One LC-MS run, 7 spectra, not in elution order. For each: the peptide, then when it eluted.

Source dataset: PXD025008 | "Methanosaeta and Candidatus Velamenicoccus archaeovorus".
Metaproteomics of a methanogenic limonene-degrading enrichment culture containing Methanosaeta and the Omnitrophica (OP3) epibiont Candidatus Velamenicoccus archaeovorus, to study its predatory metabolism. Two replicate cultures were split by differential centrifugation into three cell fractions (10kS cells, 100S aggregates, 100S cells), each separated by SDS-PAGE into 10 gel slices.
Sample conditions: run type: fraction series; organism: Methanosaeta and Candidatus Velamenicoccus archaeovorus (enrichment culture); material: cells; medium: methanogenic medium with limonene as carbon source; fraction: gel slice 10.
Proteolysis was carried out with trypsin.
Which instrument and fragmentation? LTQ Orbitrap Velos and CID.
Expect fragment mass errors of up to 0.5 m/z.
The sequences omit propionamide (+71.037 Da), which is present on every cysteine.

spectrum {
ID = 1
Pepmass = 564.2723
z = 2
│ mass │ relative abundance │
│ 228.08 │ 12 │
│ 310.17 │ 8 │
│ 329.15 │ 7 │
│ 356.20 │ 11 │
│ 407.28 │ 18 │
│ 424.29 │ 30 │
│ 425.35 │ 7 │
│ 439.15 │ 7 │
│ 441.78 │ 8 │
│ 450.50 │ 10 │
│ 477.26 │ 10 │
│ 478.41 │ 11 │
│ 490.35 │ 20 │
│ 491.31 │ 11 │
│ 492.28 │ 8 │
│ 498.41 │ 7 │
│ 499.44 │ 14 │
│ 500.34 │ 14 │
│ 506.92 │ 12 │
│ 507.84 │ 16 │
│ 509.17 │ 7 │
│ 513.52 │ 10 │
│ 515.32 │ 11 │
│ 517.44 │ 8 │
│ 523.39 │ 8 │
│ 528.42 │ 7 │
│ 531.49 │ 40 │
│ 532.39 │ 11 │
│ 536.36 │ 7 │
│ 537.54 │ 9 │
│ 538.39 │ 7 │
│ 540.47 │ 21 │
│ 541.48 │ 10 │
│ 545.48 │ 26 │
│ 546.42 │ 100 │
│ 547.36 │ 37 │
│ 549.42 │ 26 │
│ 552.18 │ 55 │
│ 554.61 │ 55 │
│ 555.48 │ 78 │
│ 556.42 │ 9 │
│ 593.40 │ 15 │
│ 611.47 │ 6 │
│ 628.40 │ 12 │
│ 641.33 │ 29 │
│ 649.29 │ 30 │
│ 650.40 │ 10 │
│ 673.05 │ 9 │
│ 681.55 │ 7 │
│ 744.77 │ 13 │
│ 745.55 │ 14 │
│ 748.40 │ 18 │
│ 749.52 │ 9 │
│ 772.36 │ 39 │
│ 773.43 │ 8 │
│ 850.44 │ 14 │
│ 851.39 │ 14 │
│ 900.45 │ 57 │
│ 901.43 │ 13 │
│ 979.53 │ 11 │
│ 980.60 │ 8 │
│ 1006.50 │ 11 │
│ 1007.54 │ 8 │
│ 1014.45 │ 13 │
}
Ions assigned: b2+ 228.08, y2+ 310.17, b3+ 356.20, y3+ 439.15, y7-H2O++ 441.78, y8++ 507.84, p-H2O++ 555.48, y5+ 641.33, y6+ 772.36, y6+ 13C 773.43, y7+ 900.45, y7+ 13C 901.43, y8+ 1014.45
Peptide: INQMTTEYK
Confidence in the match: very high
Eluted at 20.6 min

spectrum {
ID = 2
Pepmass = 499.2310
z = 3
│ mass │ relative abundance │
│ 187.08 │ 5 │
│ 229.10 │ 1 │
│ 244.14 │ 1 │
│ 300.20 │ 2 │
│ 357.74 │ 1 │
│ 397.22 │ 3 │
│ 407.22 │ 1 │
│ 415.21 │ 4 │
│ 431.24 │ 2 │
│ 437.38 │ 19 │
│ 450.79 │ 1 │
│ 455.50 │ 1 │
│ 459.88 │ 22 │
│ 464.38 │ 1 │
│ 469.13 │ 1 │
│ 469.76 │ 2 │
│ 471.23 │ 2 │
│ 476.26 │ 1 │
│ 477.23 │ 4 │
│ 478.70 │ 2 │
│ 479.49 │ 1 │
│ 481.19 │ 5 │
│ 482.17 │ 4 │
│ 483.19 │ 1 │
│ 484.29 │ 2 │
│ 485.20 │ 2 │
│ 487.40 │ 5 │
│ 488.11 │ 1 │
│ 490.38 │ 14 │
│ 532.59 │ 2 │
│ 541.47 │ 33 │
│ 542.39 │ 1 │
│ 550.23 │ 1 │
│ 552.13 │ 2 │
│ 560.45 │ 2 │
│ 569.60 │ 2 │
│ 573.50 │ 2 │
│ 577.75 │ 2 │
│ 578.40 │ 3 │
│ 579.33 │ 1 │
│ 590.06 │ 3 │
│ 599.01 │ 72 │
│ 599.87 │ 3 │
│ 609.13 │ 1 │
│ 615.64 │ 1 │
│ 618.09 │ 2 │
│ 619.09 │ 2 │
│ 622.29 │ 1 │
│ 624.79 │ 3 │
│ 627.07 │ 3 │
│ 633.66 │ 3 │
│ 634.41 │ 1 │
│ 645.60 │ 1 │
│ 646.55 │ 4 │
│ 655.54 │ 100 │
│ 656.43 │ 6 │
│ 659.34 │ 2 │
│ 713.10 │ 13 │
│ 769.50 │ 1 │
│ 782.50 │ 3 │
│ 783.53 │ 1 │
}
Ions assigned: b2+ 187.08, b3+ 300.20, b4-H2O+ 397.22, b4+ 415.21, y7++ 431.24, y11+++ 437.38, y8++ 459.88, y4+ 484.29, y9++ 541.47, b5+ 578.40, b5+ 13C 579.33, y10++ 599.01, y11++ 655.54, y12++ 713.10, b7+ 782.50, b7+ 13C 783.53
Peptide: ADIDYGFTEAHTR
Confidence in the match: very high
Eluted at 37.1 min

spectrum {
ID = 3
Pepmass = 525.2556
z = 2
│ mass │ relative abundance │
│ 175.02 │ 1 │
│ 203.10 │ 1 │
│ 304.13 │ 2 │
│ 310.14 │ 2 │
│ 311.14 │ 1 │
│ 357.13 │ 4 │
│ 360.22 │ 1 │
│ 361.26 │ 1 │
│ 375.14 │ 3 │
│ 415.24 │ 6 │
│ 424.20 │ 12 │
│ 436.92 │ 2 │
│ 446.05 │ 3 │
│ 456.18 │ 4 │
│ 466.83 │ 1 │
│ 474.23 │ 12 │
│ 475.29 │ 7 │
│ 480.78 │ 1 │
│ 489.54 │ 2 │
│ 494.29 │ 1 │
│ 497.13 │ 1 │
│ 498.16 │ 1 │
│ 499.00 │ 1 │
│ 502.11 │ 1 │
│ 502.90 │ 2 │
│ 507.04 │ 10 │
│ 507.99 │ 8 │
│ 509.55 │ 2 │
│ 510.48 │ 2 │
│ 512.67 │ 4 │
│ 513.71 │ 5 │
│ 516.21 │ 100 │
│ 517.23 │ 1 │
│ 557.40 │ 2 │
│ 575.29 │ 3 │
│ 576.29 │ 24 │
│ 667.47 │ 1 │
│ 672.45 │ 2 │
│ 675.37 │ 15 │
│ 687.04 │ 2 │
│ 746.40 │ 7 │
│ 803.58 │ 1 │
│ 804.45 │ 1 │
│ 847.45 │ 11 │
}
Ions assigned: b3+ 304.13, b4-H2O+ 357.13, b4+ 375.14, y8-H2O++ 415.24, y8++ 424.20, b5-H2O+ 456.18, b5+ 474.23, y4+ 475.29, p-H2O++ 516.21, b6+ 575.29, y5+ 576.29, y6+ 675.37, y7+ 746.40, y8+ 847.45
Peptide: AMTAVTDNAR
Confidence in the match: very high
Eluted at 17.0 min

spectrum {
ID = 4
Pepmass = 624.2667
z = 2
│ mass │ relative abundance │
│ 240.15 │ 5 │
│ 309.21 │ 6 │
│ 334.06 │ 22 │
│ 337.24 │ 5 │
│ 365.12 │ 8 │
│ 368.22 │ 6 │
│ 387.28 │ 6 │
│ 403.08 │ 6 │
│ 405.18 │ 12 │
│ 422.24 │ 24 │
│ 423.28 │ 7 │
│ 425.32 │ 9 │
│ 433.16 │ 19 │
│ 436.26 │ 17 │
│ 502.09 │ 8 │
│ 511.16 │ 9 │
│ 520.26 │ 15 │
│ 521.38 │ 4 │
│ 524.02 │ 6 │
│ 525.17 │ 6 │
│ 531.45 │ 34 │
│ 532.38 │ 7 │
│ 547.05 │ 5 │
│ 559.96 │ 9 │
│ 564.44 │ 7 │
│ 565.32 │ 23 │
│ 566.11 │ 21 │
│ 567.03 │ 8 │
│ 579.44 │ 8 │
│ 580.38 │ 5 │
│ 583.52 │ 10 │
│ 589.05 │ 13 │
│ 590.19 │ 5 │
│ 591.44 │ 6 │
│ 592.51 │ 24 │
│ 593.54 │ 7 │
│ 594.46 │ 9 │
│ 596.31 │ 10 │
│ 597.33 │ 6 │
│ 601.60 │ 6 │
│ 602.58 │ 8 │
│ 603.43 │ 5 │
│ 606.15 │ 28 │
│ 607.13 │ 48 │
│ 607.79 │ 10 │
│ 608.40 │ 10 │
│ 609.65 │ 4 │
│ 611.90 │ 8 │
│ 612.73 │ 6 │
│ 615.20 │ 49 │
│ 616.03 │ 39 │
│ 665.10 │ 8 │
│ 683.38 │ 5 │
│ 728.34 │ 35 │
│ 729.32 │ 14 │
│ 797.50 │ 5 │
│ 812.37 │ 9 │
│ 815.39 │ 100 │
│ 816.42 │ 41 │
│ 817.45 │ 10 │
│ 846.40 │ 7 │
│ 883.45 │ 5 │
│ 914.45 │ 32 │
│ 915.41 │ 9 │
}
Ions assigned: b3+ 334.06, y3+ 365.12, a4+ 405.18, b4+ 433.16, y4+ 436.26, b5+ 520.26, b5+ 13C 521.38, y9++ 531.45, y5+ 565.32, y10++ 589.05, p-H2O++ 615.20, b6+ 683.38, y6+ 728.34, y6+ 13C 729.32, b7+ 812.37, y7+ 815.39, y7+ 13C 816.42, b8+ 883.45, y8+ 914.45, y8+ 13C 915.41
Peptide: ADM(ox)VSYEAM(ox)AK
Confidence in the match: very high
Eluted at 19.1 min

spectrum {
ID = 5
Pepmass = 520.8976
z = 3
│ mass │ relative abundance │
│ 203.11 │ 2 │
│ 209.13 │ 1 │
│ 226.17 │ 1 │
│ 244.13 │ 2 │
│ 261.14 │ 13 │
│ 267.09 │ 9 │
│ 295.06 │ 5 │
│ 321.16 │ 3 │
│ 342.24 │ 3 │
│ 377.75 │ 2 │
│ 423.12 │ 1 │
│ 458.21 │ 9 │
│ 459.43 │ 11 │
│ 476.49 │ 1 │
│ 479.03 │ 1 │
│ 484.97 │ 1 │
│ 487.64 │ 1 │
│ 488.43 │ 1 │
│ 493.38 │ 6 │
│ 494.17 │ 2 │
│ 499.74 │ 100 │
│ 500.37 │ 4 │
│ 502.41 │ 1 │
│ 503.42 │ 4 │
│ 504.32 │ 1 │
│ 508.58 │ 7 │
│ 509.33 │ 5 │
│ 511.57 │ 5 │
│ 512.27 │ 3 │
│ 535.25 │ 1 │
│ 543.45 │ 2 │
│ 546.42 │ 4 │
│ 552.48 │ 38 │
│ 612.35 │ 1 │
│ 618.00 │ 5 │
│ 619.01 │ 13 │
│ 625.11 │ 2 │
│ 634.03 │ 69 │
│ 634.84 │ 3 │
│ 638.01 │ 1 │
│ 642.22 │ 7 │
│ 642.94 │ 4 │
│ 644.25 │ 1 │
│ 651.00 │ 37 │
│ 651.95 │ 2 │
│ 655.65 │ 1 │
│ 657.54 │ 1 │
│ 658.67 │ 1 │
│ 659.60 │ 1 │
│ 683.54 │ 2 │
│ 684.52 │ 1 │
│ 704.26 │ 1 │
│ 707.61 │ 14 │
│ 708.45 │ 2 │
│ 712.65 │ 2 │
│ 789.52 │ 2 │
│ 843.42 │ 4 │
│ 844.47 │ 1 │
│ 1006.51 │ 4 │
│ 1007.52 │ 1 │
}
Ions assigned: y2+ 261.14, a2+ 267.09, b2+ 295.06, y6++ 342.24, y7++ 377.75, b3+ 458.21, y8++ 459.43, y10-H2O++ 543.45, y5+ 546.42, y10++ 552.48, y11++ 634.03, b11++ 651.00, y12++ or b12++ 707.61
Peptide: M(ox)FYGEYAHGIDNK
Confidence in the match: very high
Eluted at 33.1 min

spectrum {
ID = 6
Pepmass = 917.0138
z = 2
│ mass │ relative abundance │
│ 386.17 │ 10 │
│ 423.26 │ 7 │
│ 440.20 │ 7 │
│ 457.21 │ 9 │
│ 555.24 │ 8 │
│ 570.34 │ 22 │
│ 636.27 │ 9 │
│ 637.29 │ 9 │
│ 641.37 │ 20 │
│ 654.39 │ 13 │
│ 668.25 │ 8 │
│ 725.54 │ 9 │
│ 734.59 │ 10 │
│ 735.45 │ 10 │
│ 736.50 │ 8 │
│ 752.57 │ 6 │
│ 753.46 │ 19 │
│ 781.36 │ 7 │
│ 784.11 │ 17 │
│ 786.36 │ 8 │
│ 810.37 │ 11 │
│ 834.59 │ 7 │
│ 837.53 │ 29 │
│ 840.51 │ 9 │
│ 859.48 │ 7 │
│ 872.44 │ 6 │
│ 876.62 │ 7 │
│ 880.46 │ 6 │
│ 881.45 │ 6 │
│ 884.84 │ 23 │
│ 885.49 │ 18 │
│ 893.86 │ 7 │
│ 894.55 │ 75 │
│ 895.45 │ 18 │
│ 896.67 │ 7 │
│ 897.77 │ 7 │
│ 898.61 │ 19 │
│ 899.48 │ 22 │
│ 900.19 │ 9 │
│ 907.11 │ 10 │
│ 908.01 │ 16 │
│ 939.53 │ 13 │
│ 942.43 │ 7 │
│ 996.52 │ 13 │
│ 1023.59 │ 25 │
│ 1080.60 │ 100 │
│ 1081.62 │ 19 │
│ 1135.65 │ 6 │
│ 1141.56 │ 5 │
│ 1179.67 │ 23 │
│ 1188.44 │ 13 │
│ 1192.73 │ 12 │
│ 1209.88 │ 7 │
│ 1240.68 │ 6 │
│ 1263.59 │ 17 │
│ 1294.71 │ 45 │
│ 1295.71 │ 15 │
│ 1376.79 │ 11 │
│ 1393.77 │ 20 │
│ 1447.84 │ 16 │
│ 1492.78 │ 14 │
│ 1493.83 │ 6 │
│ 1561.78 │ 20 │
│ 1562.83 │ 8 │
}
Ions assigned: y3+ 386.17, b4-NH3+ 423.26, y4+ 457.21, y5+ 570.34, y6+ 641.37, b6+ 654.39, a7+ 725.54, b7-H2O+ 735.45, b7+ 753.46, b8+ 810.37, y8+ 837.53, y9+ 894.55, y9+ 13C 895.45, p-H2O++ 908.01, b9+ 939.53, b10+ 996.52, y10+ 1023.59, y11+ 1080.60, y11+ 13C 1081.62, y12+ 1179.67, b12+ 1192.73, b13+ 1263.59, y13+ 1294.71, y13+ 13C 1295.71, b14+ 1376.79, y14+ 1393.77, b15+ 1447.84, y15+ 1492.78, y15+ 13C 1493.83, b16+ 1561.78, b16+ 13C 1562.83
Peptide: QLVVVDVGEGPVALANPR
Confidence in the match: very high
Eluted at 58.8 min

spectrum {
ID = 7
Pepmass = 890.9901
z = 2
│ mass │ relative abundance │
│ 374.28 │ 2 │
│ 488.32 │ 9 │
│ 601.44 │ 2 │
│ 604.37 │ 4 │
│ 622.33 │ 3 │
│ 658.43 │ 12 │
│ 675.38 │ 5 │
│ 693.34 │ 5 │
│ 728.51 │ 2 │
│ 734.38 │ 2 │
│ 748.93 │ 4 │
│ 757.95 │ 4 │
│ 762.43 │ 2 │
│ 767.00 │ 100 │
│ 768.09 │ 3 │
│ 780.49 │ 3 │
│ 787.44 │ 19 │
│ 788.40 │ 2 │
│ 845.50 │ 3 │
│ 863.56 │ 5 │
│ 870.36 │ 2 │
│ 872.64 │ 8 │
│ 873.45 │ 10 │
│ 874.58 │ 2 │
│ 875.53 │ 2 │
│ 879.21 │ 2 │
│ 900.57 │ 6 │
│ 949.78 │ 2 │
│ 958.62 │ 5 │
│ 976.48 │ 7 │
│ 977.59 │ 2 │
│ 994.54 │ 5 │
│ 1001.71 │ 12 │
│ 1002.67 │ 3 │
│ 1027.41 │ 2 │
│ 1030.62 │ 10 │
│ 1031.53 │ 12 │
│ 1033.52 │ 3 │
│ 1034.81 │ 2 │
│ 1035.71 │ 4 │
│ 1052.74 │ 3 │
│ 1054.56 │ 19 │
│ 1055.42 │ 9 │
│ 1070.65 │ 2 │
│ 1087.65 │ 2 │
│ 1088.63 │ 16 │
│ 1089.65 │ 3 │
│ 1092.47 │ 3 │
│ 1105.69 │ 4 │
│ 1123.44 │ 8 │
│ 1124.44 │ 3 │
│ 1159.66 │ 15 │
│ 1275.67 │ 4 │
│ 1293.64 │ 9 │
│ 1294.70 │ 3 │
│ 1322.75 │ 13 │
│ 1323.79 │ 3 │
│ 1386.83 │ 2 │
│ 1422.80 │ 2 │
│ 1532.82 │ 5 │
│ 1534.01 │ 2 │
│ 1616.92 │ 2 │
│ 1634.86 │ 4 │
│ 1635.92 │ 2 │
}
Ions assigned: y4+ 488.32, y5+ 601.44, b5-H2O+ 604.37, b5+ 622.33, y6+ 658.43, b6-H2O+ 675.38, b6+ 693.34, y14-H2O++ 757.95, b7-H2O+ 762.43, y14++ 767.00, b7+ 780.49, y7+ 787.44, y7+ 13C 788.40, b8-H2O+ 863.56, y8+ 900.57, b9-H2O+ 976.48, b9-H2O+ 13C 977.59, b9+ 994.54, y9+ 1001.71, y9+ 13C 1002.67, y10-H2O+ 1070.65, y10+ 1088.63, y10+ 13C 1089.65, b10-H2O+ 1105.69, b10+ 1123.44, b10+ 13C 1124.44, y11+ 1159.66, b12-H2O+ 1275.67, b12+ 1293.64, b12+ 13C 1294.70, y12+ 1322.75, y12+ 13C 1323.79, b13+ 1422.80, y14+ 1532.82, y14+ 13C 1534.01, b15-H2O+ 1616.92, b15+ 1634.86, b15+ 13C 1635.92
Peptide: TFPLYASTIEGIELVK
Confidence in the match: very high
Eluted at 73.3 min